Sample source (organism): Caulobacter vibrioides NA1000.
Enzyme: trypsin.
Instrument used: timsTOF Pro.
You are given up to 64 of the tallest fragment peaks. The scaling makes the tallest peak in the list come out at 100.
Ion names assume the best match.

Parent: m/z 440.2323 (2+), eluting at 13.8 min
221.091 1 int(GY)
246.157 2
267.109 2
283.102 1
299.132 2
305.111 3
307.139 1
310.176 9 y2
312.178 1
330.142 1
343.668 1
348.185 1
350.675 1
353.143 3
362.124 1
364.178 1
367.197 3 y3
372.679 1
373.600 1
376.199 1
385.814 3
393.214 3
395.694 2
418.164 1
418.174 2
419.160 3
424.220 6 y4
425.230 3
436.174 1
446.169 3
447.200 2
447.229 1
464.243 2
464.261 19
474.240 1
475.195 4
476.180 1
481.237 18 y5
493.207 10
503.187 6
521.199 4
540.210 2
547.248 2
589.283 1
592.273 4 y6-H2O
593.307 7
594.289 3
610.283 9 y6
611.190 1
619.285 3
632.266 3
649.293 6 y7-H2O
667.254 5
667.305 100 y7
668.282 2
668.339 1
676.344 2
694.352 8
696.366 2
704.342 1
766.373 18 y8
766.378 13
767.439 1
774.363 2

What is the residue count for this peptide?
The peptide is 9 residues long.

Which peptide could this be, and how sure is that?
{"LVGEGGGYK": 0.99}

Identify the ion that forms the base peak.
The ion at m/z 667.305 is y7, corresponding to the last 7 residues (GEGGGYK), charge 1+.

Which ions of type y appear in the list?
y2, y3, y4, y5, y6, y7 and y8.

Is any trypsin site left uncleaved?
No.

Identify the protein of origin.
16S rRNA m(2)G 1207 methyltransferase RsmC (CCNA_01914, A0A0H3C929), residues 288 to 296.